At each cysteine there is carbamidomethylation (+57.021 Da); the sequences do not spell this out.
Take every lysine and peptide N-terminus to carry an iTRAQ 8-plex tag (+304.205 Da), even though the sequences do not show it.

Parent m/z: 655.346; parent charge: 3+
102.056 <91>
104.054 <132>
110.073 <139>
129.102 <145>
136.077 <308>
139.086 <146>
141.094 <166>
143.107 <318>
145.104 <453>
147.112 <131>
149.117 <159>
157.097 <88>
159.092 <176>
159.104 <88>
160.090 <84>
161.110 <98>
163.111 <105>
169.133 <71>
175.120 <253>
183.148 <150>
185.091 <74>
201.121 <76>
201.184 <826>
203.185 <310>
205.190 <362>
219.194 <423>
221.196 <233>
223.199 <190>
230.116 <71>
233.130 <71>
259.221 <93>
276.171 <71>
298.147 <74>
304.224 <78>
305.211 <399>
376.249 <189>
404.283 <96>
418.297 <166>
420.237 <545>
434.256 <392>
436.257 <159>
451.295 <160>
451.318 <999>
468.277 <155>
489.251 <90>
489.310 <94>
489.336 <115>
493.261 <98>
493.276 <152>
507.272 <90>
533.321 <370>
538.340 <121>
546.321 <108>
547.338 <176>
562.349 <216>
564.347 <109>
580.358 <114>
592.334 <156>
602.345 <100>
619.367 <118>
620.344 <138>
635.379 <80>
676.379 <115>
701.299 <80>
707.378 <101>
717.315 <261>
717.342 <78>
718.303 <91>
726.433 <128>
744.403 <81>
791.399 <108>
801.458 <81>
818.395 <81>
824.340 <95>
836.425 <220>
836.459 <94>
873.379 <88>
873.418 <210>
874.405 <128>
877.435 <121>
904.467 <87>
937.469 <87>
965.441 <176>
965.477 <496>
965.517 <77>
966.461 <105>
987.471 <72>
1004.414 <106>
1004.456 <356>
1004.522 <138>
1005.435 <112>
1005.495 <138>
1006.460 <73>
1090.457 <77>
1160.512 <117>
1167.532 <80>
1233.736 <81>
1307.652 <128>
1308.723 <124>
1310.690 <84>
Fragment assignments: 451.318 y1, 420.237 b1, 965.477 b6, 305.211 tag ion, 533.321 b2, 836.425 b5, 562.349 y2-NH3, 620.344 b3, 104.054 immonium M, 726.433 y3, 707.378 b4, 602.345 b3-H2O, 937.469 a6, 1167.532 b8
Proposed sequence: DLSSEEMAAFQK, 99%
Modified residues: only the fixed ones
Elemental formula: C71[13C]14H138N20[15N]2O28S
Theoretical neutral mass: 1963.0182 Da
Share of listed intensity explained: 24%
Cleavages seen: 9 of 11
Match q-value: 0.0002
Source protein: Large ribosomal subunit protein uL11m (MRPL11, A0ABI8AS11)
Location: 126-137

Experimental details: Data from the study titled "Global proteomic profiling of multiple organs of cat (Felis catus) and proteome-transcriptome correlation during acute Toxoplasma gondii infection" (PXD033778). The biological material was derived from Felis catus. Sample details: time: 7 days post-infection. Protease: trypsin. MS/MS acquired on TripleTOF 5600.